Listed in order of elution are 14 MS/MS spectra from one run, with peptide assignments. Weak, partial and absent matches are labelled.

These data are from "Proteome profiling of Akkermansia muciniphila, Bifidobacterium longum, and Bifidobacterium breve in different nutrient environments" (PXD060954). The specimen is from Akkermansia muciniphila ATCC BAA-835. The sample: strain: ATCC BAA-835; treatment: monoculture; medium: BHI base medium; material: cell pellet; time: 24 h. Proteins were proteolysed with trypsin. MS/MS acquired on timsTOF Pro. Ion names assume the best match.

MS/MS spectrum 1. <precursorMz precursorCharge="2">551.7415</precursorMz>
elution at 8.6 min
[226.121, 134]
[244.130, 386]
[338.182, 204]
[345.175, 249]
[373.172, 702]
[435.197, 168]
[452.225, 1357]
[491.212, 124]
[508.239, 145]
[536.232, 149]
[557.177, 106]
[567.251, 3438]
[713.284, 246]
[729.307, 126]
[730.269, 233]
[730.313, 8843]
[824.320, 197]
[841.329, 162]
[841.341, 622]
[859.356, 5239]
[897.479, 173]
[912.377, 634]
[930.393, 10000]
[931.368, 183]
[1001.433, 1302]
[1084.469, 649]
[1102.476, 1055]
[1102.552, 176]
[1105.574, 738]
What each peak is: y7 at 930.393, y5 at 730.313, y6 at 859.356, y4 at 567.251, y3 at 452.225, y8 at 1001.433, precursor at 1102.476, b4 at 373.172, y7-H2O at 912.377, y6-H2O at 841.341, b3 at 244.130, a4 at 345.175, y5-NH3 at 713.284, y2 at 338.182, y3-NH3 at 435.197, b5 at 536.232, a5 at 508.239, b3-H2O at 226.121
Sequence: TAAEYDNYR (99%)

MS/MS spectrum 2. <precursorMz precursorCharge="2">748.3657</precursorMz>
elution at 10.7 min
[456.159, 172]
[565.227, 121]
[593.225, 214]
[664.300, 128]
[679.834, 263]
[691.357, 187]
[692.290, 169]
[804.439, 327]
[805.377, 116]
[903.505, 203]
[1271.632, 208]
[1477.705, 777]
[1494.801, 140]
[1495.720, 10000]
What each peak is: precursor at 1495.720, y7 at 804.439, y12++ at 679.834, b5 at 593.225, y11 at 1271.632, y8 at 903.505, y6 at 691.357, b4 at 456.159, b6 at 692.290, a6 at 664.300, a5 at 565.227, b7 at 805.377
Sequence: HSC(+57.02)AHVLATAIC(+57.02)R (90%)

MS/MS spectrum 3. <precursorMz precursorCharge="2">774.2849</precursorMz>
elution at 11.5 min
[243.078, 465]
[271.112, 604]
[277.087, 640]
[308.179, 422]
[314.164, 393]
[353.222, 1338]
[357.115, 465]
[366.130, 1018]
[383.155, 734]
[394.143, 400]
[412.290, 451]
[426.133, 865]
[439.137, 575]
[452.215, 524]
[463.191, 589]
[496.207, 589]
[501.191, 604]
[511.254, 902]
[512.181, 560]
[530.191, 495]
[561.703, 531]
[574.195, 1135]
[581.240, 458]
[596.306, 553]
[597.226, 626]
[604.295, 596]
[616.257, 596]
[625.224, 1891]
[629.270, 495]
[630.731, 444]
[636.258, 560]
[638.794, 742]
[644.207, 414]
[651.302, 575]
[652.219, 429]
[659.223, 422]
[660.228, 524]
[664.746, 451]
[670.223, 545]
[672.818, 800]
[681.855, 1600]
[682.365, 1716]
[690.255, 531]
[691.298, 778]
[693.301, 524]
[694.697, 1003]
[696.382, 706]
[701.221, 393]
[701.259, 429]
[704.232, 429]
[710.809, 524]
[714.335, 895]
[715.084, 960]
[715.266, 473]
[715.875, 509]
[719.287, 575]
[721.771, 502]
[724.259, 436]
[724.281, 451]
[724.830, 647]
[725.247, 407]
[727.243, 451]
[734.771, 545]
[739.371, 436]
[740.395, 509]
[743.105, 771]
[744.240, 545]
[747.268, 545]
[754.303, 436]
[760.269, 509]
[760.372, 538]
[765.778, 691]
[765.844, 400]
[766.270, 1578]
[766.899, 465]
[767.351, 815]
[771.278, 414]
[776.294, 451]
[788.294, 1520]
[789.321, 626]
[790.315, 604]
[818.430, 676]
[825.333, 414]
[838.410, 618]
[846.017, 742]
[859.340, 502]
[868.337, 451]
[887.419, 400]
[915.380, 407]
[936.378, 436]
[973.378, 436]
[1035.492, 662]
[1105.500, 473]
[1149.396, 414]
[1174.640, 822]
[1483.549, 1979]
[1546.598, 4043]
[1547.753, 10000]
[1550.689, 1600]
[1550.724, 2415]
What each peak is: b5 at 625.224, b6 at 788.294, y3-NH3 at 366.130, y3 at 383.155, precursor-NH3++ at 765.778, y4-H2O at 512.181, y6 at 760.269, y7-CH4SO at 859.340, y4 at 530.191, y5 at 659.223, b6-NH3 at 771.278, b7-CH4SO at 825.333
Sequence: M(+15.99)ADQYYTEM(+15.99)YNS (90%)

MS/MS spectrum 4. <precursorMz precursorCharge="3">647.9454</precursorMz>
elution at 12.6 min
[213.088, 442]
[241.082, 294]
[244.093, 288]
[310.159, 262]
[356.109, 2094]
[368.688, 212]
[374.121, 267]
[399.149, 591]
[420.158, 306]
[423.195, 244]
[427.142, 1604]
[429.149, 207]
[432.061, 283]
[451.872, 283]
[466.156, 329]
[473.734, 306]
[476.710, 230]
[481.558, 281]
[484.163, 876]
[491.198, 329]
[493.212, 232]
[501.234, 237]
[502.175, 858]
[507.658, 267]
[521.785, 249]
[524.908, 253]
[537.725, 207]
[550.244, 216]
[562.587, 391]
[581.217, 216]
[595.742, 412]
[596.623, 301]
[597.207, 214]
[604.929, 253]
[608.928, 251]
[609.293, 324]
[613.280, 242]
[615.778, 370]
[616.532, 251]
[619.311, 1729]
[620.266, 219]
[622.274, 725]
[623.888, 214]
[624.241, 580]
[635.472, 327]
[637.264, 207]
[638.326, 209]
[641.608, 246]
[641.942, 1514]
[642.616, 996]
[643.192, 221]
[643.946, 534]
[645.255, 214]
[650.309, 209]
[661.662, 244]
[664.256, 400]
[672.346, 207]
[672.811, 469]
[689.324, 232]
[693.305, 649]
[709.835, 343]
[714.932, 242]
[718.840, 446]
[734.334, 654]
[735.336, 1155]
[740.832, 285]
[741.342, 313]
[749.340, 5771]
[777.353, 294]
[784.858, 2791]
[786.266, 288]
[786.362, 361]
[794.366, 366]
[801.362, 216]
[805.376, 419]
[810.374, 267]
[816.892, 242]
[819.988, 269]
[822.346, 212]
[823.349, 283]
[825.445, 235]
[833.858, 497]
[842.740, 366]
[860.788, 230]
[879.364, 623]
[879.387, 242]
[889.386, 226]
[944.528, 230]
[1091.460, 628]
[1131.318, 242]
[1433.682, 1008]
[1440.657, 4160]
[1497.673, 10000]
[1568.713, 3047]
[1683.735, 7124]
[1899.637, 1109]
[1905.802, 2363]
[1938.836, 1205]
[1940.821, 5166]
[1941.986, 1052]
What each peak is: y13 at 1497.673, y15 at 1683.735, y13++ at 749.340, y12 at 1440.657, y14 at 1568.713, y14++ at 784.858, b3-H2O at 356.109, y5 at 619.311, b4-H2O at 427.142, precursor-H2O+++ at 641.942, y13-CH4SO at 1433.682, b5-H2O at 484.163, b5 at 502.175, y6 at 734.334, y15-NH3++ at 833.858, int DP at 213.088, y7 at 805.376, b11-H2O++ at 595.742, b2-H2O at 241.082, int DAG at 244.093, y13-NH3++ at 740.832, b3 at 374.121, y5++ at 310.159, y16+++ at 604.929, y3 at 423.195, b6-H2O at 581.217
Sequence: EEDAGPTNHWADPVEM(+15.99)K (99%)

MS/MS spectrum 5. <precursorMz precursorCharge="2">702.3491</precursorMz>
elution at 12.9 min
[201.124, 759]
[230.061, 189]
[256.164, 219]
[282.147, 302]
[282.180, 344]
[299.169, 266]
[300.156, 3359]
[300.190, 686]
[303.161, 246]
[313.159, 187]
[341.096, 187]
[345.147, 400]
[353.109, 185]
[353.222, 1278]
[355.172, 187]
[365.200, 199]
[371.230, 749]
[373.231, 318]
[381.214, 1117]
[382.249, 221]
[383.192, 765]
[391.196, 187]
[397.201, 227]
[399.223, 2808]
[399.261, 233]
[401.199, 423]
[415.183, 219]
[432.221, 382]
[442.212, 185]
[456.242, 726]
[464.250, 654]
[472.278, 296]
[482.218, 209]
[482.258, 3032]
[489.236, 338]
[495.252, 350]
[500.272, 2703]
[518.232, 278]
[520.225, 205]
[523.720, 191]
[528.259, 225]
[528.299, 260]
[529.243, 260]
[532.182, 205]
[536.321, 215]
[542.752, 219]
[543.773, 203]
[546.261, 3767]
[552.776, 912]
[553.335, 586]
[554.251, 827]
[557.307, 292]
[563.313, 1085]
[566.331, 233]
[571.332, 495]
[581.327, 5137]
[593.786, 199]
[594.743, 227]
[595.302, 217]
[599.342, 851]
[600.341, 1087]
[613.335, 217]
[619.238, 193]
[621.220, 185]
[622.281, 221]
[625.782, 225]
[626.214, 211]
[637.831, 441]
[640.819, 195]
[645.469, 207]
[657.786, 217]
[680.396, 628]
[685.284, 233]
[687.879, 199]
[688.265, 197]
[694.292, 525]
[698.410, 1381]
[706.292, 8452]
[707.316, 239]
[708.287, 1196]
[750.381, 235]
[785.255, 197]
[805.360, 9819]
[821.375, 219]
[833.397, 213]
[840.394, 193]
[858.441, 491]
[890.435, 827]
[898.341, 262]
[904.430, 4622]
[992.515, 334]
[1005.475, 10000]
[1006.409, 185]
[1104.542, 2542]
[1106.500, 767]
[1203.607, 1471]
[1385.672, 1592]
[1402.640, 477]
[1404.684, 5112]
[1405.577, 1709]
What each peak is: y9 at 1005.475, y7 at 805.360, y6 at 706.292, b6-H2O at 581.327, y8 at 904.430, y5 at 546.261, b3 at 300.156, b5-H2O at 482.258, b4 at 399.223, b5 at 500.272, y10 at 1104.542, y11 at 1203.607, b7 at 698.410, b4-H2O at 381.214, y10++ at 552.776, b6 at 599.342, int VT at 201.124, a4 at 371.230, int VVT at 300.190, b7-H2O at 680.396, b8 at 858.441, y12++ at 637.831, y3 at 432.221, int VVT-H2O at 282.180, y4 at 489.236, b3-H2O at 282.147, a5 at 472.278, y5-NH3 at 529.243, int VVTV at 399.261, y5-H2O at 528.259, y10-H2O++ at 543.773, y11-NH3++ at 593.786
Sequence: EAVVTVVC(+57.02)GGEQR (99%)

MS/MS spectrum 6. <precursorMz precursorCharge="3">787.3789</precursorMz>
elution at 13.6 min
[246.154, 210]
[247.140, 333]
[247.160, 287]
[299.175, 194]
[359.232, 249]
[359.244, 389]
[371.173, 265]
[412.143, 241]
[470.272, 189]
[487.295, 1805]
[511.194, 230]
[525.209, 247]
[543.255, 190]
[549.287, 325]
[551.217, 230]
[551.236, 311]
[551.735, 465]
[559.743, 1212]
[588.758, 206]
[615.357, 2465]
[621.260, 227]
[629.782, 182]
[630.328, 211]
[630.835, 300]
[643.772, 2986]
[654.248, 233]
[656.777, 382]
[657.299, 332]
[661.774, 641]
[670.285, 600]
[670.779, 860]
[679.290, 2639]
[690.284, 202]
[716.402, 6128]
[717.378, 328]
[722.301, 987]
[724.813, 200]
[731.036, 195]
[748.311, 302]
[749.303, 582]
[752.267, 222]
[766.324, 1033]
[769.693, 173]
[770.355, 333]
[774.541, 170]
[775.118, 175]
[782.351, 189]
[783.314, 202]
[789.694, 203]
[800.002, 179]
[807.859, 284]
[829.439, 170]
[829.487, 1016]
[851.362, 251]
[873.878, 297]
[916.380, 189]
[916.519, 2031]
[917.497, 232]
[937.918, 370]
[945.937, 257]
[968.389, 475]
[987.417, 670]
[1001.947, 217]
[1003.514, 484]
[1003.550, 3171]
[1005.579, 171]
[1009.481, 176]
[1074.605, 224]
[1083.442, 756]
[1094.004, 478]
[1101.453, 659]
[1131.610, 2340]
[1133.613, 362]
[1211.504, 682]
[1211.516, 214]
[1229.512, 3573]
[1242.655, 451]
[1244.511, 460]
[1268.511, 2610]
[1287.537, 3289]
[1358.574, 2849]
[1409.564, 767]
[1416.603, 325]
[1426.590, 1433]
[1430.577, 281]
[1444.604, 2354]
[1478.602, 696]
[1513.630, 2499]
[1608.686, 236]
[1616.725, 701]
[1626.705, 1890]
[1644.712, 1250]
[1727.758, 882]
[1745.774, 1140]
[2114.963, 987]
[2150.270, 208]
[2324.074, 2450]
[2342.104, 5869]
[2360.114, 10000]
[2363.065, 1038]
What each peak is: precursor at 2360.114, y6 at 716.402, b11 at 1229.512, y9 at 1003.550, b12++ at 643.772, b13++ at 679.290, b12-H2O at 1268.511, b15-H2O at 1513.630, y5 at 615.357, b14 at 1444.604, y11 at 1131.610, y8 at 916.519, b16-H2O at 1626.705, y4 at 487.295, b14-H2O at 1426.590, b16 at 1644.712, b17 at 1745.774, b15++ at 766.324, y7 at 829.487, b20 at 2114.963, b17-H2O at 1727.758, b13-NH3++ at 670.779, b10-H2O at 1083.442, a16 at 1616.725, b11-H2O at 1211.504, b9 at 987.417, b10 at 1101.453, b13-H2O++ at 670.285, y12-NH3 at 1242.655, y3 at 359.244, b5 at 657.299, a14 at 1416.603, b10++ at 551.236, y12++ isotope at 630.835, y10 at 1074.605, y12++ at 630.328, y2 at 246.154, b4 at 543.255, y4-NH3 at 470.272, b8 at 916.380
Sequence: EYIHNSGDANQGASSITQQLAR (50%) or EYLHNSGDANQGASSITQQLAR (50%)

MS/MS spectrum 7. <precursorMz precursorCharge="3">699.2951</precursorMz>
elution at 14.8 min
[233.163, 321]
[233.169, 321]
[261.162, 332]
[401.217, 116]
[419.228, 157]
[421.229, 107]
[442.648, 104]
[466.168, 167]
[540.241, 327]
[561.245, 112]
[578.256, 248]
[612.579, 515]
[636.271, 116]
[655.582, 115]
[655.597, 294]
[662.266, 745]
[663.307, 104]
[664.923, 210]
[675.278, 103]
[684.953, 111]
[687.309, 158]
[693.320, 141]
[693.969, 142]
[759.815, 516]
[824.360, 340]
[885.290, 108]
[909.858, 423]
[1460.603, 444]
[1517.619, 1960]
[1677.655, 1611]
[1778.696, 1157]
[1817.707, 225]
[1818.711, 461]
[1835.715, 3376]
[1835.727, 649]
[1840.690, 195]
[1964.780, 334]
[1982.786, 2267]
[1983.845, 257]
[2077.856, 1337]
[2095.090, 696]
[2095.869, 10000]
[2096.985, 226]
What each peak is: precursor at 2095.869, y16 at 1982.786, y12 at 1517.619, y13 at 1677.655, y14 at 1778.696, y15 at 1835.727, y15+++ at 612.579, y15-NH3 at 1818.711, y11 at 1460.603, y15-NH3++ at 909.858, y6 at 824.360, y16-H2O at 1964.780, b2 at 261.162, y4 at 540.241, a2 at 233.163, y15-H2O at 1817.707, y5 at 687.309, b4 at 419.228, b4-H2O at 401.217, b6 at 636.271, b5-H2O at 561.245
Sequence: LFGTC(+57.02)GGC(+57.02)QYQHFSYDR (99%)

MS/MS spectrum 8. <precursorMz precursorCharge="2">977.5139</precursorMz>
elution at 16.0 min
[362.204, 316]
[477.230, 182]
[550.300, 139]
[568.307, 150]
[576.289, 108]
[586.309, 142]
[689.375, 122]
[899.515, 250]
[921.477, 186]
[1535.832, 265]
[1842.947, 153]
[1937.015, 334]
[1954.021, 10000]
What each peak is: y3 at 362.204, b10 at 899.515, y4 at 477.230, b7-H2O at 568.307, b7 at 586.309, y6 at 689.375, y5 at 576.289
Sequence: IGGSIGTVTLHNDIVDSQK (90%)

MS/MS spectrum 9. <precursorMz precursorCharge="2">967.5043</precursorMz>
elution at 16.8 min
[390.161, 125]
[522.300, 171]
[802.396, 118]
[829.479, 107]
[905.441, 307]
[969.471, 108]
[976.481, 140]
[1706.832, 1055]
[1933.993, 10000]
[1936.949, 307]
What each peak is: precursor at 1933.993, y15 at 1706.832, y8 at 905.441, y4 at 522.300, y9 at 976.481, b7 at 829.479
Sequence: KVPYEIVEAPNGDAYIR (90%)

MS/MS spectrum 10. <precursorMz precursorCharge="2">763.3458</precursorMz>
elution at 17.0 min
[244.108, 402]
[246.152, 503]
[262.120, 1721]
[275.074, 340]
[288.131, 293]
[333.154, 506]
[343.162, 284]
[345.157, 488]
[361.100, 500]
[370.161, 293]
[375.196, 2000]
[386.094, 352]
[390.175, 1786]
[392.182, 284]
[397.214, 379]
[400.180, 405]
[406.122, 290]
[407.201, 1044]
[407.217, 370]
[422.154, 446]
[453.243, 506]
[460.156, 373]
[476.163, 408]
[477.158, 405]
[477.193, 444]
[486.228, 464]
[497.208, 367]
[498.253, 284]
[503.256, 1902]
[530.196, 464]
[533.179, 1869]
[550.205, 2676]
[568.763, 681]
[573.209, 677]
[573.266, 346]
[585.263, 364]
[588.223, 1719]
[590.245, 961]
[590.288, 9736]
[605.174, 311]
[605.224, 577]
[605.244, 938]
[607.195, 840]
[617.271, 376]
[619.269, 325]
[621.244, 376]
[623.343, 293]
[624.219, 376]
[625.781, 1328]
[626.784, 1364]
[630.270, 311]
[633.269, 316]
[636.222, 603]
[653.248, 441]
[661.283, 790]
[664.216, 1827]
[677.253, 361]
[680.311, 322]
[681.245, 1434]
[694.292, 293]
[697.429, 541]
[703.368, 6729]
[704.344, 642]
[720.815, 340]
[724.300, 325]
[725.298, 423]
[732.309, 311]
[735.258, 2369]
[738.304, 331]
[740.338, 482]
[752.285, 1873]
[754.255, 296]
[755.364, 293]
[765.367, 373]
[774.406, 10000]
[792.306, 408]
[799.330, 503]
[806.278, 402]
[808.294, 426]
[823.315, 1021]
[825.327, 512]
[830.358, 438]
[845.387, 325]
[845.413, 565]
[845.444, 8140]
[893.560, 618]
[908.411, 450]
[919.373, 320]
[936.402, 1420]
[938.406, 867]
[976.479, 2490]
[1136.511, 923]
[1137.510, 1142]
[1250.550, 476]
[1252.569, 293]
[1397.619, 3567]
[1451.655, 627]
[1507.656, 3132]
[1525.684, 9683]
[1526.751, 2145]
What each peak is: y7 at 774.406, y5 at 590.288, precursor at 1525.684, y8 at 845.444, y6 at 703.368, y12 at 1397.619, b5 at 550.205, y9 at 976.479, b7-NH3 at 735.258, y3 at 375.196, y4 at 503.256, b7 at 752.285, b5-NH3 at 533.179, b6-NH3 at 664.216, b4 at 390.175, int FN at 262.120, b6 at 681.245, b9 at 936.402, y11++ at 625.781, y10 isotope at 1137.510, b8 at 823.315, y10 at 1136.511, y10++ at 568.763, int AFN at 333.154, y2 at 246.152, y11 at 1250.550, y4-NH3 at 486.228, a9 at 908.411, a6 at 653.248, int NC(+57.02)MA at 477.158, y11-NH3++ at 617.271, y5-NH3 at 573.266, b9-NH3 at 919.373, int NC(+57.02)M at 406.122
Sequence: GAFNC(+57.02)MAALSQEAR (99%)

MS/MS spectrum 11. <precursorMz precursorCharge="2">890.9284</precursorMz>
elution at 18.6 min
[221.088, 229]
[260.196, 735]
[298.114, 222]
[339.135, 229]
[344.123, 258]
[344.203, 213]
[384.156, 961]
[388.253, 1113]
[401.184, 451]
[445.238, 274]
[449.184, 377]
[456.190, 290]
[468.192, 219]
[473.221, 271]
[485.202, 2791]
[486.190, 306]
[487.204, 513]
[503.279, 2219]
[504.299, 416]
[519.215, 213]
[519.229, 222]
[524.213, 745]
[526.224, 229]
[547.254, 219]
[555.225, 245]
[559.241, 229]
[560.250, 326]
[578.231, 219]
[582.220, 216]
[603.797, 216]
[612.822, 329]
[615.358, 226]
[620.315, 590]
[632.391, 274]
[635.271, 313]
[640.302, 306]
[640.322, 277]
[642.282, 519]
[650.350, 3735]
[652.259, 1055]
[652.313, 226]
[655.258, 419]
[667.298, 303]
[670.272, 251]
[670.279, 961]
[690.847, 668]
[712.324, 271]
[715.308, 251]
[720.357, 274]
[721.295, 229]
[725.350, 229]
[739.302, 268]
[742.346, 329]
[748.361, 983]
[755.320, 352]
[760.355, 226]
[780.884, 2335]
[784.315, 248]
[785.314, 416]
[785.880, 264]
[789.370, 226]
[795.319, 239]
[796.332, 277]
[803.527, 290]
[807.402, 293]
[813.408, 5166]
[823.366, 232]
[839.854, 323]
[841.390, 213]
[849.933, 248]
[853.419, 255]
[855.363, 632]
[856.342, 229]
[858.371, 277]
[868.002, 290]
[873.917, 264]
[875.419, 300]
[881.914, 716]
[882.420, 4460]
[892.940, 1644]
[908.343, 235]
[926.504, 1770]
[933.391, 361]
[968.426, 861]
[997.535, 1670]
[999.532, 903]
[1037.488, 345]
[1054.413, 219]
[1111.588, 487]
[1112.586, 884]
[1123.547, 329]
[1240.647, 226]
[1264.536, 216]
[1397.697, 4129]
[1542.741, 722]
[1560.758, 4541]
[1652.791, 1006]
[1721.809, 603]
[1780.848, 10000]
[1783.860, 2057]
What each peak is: precursor at 1780.848, y6 at 813.408, y13 at 1560.758, precursor-NH3++ at 882.420, y12 at 1397.697, y5 at 650.350, b4 at 485.202, y13++ at 780.884, y4 at 503.279, y7 at 926.504, y8 at 997.535, y3 at 388.253, b6-H2O at 652.259, b3 at 384.156, b6 at 670.279, b9 at 968.426, b5-H2O at 524.213, y2 at 260.196, y13-H2O at 1542.741, precursor-H2O++ at 881.914, y12-NH3++ at 690.847, b8 at 855.363, y10++ at 620.315, a6 at 642.282, y9 at 1111.588, y11-NH3++ at 640.322, y14-H2O++ at 853.419, b7 at 784.315, b2 at 221.088
Sequence: GYYTGQNALYFDQIK (99%)

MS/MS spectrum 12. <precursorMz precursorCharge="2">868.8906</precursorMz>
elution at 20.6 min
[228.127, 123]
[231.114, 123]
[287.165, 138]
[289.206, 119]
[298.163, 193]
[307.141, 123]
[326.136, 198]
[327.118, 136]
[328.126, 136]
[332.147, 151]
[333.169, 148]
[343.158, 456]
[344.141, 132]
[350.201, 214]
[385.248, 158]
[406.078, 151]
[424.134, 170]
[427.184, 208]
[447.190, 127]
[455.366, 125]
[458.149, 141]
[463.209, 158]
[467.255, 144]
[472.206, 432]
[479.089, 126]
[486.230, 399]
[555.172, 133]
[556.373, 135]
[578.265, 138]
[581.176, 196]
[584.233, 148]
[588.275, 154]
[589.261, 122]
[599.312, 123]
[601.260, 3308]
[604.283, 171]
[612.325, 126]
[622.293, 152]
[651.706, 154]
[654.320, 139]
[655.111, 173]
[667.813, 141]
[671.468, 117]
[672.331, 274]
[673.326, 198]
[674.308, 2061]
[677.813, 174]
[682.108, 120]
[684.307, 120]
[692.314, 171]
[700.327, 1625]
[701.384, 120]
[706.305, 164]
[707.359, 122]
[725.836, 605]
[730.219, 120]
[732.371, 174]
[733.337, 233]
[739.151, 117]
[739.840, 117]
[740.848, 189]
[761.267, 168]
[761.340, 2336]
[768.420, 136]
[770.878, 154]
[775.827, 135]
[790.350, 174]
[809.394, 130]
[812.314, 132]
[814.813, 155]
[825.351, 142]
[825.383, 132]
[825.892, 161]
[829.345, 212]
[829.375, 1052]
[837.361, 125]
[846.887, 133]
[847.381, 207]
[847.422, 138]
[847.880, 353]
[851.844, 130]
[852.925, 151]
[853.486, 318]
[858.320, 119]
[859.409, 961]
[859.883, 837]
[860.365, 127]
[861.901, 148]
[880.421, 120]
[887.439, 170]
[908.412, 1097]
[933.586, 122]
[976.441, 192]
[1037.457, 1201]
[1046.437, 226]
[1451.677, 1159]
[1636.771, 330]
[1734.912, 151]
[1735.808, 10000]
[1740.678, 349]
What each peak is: b5 at 601.260, y7 at 761.340, y6 at 674.308, b6 at 700.327, y9 at 1037.457, y8 at 908.412, b7 at 829.375, precursor-H2O++ at 859.883, int VQD at 343.158, b4 at 486.230, a6 at 672.331, b9-NH3 at 1046.437, b8 at 976.441, b5-NH3 at 584.233, precursor-NH3++ at 860.365, a2 at 231.114, y13++ at 739.840
Sequence: (-17.03)-QFVQDVEFSPEDASR (99%)

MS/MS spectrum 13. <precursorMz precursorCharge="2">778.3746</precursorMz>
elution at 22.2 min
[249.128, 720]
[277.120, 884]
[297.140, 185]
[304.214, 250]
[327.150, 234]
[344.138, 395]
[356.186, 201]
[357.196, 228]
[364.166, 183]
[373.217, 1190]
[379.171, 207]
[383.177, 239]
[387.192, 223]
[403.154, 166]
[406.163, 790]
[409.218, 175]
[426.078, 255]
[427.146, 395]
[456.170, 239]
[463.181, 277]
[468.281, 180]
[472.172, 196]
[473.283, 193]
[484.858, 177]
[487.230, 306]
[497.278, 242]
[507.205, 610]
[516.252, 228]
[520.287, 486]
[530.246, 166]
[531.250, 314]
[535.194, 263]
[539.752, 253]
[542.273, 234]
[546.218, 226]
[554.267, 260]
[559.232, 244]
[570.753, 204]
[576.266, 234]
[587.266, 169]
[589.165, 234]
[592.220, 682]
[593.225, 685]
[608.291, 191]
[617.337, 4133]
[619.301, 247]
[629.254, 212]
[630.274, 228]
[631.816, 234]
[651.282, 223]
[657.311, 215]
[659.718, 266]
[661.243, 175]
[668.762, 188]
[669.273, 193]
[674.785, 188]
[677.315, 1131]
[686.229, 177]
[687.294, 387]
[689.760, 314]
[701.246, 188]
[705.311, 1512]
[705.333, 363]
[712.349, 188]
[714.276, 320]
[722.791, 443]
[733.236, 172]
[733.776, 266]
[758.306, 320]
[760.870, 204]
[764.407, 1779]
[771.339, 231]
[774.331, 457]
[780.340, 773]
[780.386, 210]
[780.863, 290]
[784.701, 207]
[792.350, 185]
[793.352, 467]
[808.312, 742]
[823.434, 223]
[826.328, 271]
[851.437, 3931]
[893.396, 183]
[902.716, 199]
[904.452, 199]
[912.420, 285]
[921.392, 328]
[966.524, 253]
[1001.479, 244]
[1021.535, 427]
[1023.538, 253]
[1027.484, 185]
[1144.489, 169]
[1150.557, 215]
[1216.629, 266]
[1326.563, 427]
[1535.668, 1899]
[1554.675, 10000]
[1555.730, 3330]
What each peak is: y5 at 617.337, y7 at 851.437, precursor at 1555.730, y6 at 764.407, b6 at 705.311, y3 at 373.217, a6 at 677.315, b2 at 277.120, b3 at 406.163, a2 at 249.128, b5 at 592.220, a4 at 507.205, y4 at 520.287, b7-H2O at 774.331, y9 at 1021.535, b6-H2O at 687.294, b8-H2O at 921.392, b4 at 535.194, y11-NH3++ at 631.816, y3-NH3 at 356.186, b7 at 792.350
Sequence: FEEEGISFPFPTR (99%)

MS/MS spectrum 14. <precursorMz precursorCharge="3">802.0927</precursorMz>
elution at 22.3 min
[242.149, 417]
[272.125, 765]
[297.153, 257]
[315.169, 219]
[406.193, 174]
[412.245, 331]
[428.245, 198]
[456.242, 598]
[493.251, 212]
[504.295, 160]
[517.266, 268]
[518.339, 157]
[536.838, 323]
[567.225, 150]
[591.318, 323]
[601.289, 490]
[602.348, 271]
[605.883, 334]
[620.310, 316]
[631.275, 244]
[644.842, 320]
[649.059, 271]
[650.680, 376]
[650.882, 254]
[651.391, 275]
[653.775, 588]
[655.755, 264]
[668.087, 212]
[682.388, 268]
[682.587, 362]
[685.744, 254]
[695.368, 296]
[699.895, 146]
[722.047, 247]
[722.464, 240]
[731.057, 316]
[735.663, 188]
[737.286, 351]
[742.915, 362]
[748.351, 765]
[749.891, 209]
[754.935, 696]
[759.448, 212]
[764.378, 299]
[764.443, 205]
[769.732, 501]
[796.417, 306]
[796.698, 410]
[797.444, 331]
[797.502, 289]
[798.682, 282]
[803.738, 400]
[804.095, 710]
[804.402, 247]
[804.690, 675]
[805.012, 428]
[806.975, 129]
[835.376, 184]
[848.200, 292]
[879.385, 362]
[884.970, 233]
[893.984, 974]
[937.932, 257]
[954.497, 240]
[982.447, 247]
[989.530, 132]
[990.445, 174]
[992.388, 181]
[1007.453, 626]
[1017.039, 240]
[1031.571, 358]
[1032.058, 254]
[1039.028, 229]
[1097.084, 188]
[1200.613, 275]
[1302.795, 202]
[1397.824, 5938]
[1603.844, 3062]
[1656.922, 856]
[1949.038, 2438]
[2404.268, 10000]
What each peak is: precursor at 2404.268, y13 at 1397.824, y17 at 1949.038, y15 at 1656.922, b3 at 272.125, b7 at 748.351, y14-NH3++ at 754.935, b9 at 1007.453, b5 at 456.242, b6-H2O at 601.289, int GAL at 242.149, b8 at 879.385, y18++ at 1031.571, precursor-NH3+++ at 796.417, y12++ at 650.882, y16-NH3++ at 884.970, int LYE at 406.193, y9++ at 504.295
Sequence: VDGALYEMQPPPVHLSVPVISR (90%)